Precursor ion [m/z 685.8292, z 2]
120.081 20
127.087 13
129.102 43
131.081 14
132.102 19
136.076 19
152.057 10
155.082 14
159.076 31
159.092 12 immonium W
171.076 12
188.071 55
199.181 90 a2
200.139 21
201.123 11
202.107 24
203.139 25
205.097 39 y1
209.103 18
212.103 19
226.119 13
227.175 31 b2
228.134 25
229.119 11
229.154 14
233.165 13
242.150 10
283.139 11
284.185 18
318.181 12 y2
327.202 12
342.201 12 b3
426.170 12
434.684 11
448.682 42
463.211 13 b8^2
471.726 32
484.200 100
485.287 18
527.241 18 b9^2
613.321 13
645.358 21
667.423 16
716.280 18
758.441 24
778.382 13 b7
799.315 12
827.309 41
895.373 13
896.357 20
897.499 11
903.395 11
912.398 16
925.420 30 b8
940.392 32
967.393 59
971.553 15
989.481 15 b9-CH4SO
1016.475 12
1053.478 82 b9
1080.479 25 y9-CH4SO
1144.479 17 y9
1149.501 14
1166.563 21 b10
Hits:
1. LIDANHNM[+15.9949]QIW - 0.99
Modifications: oxidation on M8
Formula: C60H91N17O18S
Error: -0.7 ppm
Intensity explained: 29%
Protein match: Endoglin (ENG, P17813)
Protein positions: 262-272
Organism: Homo sapiens
Precursor neutral mass: 1369.644 Da

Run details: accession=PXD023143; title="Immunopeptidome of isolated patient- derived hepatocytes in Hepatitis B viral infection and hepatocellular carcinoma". Material from Homo sapiens was analysed. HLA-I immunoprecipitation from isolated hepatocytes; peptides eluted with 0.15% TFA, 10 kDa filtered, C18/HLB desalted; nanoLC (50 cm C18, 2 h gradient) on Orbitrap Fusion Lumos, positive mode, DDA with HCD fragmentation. The sample: extract: HLA-I bound peptides (immunoprecipitation). These peptides were analyzed without prior protease digestion. The instrument in this experiment was Orbitrap Fusion Lumos; ions were fragmented by HCD.